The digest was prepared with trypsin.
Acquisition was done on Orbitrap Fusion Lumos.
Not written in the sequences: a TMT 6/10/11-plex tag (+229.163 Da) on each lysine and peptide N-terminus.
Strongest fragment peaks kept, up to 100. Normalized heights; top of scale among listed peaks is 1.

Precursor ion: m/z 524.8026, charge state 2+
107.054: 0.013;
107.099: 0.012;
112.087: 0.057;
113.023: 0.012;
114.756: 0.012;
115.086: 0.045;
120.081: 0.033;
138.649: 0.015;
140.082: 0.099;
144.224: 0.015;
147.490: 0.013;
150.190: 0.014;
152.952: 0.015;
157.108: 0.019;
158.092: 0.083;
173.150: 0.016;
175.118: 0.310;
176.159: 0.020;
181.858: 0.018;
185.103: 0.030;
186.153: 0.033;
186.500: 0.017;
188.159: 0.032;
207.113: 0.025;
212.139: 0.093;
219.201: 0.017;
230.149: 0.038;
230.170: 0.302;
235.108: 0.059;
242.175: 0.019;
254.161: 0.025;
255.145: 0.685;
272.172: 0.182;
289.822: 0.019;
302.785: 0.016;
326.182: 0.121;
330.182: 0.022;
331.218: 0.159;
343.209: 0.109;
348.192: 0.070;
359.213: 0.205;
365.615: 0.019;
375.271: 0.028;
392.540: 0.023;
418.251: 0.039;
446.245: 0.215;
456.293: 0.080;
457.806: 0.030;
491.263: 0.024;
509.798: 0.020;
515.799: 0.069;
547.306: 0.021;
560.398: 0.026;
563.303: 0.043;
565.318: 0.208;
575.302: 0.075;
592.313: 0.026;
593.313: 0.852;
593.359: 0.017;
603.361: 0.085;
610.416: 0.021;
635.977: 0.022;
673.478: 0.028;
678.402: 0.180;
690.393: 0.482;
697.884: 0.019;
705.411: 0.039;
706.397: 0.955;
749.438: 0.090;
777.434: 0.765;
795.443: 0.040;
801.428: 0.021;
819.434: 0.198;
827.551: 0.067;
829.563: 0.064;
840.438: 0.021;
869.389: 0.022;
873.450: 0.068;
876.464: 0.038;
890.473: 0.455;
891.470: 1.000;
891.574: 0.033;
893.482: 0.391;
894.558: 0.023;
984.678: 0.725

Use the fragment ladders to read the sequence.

The precursor sits at m/z 524.8026 with charge 2+, so the neutral mass is 1047.591 Da.

y series, C-terminal residue first, counted from water plus a proton (19.018):
y1 175.118: +156.100 = R
y2 272.172: +97.054 = P
y3 343.209: +71.037 = A
y4 456.293: +113.084 = L/I
y5 603.361: +147.068 = F
y6 690.393: +87.032 = S
From the last y ion to the intact peptide (MH+): 358.20 = E with the terminal +229.16

From the N-terminus, the b series, with one proton (1.007) as its origin:
b1 359.213: +358.206 = E with the terminal +229.16
b2 446.245: +87.032 = S
b3 593.313: +147.068 = F
b4 706.397: +113.084 = L/I
b5 777.434: +71.037 = A
From the last b ion to the whole peptide (MH+, less water): 253.15 = a gap that fits P + R (order open)

It matches ESFLAPR, which is 1047.592 Da by calculation. These steps cannot tell L from I.

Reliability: 0.99
Ions assigned: 706.397 -> b4, 593.313 -> b3, 777.434 -> b5, 255.145 -> y2-NH3, 690.393 -> y6, 175.118 -> y1, 230.170 -> tag ion, 446.245 -> b2, 565.318 -> a3, 359.213 -> b1, 272.172 -> y2, 678.402 -> a4, 331.218 -> a1, 326.182 -> y3-NH3, 343.209 -> y3, 749.438 -> a5, 603.361 -> y5, 158.092 -> y1-NH3, 456.293 -> y4, 575.302 -> b3-H2O, 348.192 -> int(SFL), 515.799 -> prec-H2O²⁺, 235.108 -> int(SF), 112.087 -> immonium R-NH3, 418.251 -> a2, 120.081 -> immonium F, 207.113 -> int(SF-CO), 254.161 -> y2-H2O, 330.182 -> int(SFL-H2O), 157.108 -> y1-H2O